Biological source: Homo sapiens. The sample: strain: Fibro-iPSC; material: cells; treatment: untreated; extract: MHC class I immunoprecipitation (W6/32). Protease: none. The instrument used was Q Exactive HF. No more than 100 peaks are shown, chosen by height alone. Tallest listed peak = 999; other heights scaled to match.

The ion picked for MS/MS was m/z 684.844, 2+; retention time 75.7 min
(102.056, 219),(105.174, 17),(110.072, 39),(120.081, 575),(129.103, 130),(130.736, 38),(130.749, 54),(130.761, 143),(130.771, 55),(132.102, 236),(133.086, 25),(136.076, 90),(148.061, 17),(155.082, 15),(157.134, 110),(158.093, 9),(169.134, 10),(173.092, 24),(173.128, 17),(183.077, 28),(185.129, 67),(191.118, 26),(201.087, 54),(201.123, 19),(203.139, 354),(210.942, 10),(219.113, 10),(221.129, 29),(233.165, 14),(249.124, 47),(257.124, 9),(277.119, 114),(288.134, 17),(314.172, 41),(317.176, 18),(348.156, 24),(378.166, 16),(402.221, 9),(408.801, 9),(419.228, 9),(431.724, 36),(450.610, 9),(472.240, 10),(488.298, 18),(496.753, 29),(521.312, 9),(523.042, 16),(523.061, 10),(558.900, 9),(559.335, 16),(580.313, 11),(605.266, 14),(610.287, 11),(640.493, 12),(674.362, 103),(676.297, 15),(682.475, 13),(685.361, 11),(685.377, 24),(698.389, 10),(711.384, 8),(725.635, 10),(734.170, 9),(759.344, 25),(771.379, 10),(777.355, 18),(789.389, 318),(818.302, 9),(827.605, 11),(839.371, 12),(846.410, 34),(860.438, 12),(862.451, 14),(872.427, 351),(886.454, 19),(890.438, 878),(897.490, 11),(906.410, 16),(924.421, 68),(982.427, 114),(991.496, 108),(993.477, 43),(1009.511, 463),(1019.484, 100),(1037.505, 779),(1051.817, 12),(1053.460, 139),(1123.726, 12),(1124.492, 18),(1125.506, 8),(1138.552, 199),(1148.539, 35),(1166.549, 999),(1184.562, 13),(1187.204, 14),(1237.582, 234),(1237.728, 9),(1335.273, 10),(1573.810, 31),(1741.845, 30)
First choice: LAFRADDTFEAL (90%); else LARFADDTFEAL (5%)
The order of two neighbouring residues is in doubt.
Mods: none; Monoisotopic mass: 1367.6721 Da; Cleavages seen: 9 of 11; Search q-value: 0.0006; Source protein: Elongin-B (ELOB, Q15370); Species: Homo sapiens; Precursor neutral mass: 1367.673 Da; Stretches of unproven order: L1-A2, F3-R4
Fragment ions, assuming the first:
y1	132.102
y2	203.139
y10	1184.562
b2	185.129
b4	488.298
b5	559.335
b6	674.362
b7	789.389
b8	890.438
b9	1037.505
b10	1166.549
b11	1237.582
y3-H2O	314.172
b7-H2O	771.379
b8-H2O	872.427
b10-H2O	1148.539
b11-H2O^2	610.287
a2	157.134
a9	1009.511
a10	1138.552
int. EA-CO	173.092
int. EA-H2O	183.077
int. AF-CO	191.118
int. EA	201.087
int. AF	219.113
int. TF-CO	221.129
int. TF	249.124
int. FE	277.119
int. FEA	348.156
int. TFE	378.166
Imm-E	102.056
Imm-F	120.081